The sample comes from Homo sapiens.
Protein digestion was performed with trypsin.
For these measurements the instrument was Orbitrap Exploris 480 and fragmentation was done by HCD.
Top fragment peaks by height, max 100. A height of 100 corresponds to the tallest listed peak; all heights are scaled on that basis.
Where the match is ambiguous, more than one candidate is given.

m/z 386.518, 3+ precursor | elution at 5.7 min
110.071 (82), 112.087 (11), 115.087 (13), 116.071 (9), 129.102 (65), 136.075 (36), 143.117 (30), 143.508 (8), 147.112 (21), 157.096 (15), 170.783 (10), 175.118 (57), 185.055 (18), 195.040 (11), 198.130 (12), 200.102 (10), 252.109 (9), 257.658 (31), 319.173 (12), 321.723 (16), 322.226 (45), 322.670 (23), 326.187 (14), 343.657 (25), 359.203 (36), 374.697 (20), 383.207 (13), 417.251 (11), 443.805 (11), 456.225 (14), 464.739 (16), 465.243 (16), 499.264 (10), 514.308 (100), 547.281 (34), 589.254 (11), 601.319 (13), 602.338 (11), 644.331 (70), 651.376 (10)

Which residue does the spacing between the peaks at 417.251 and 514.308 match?
Taking the difference yields 97.057, in agreement with proline (P), residue mass 97.053.

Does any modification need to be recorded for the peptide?
No.

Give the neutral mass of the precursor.
The neutral mass is 1156.532 Da, from (m/z − 1.00728) × 3.

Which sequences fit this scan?
1) DNYNHPNKR (firm, 99%)

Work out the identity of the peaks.
514.308 y4 | 110.071 imm. H | 175.118 y1 | 136.075 imm. Y | 257.658 y4^2 | 374.697 y6-NH3^2 | 465.243 y7^2+i | 464.739 y7^2 | 456.225 y7-NH3^2 | 326.187 y5^2 | 383.207 y6^2 | 112.087 imm. R-NH3 | 417.251 y3 | 252.109 internal NH

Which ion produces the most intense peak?
What appears at m/z 514.308 is y4, namely the last 4 residues (PNKR), charge 1+.

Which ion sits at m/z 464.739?
The identity of the m/z 464.739 peak is y7^2: the last 7 residues (YNHPNKR), charge 2+.

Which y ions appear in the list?
y1, y3, y4, y5, y6 and y7.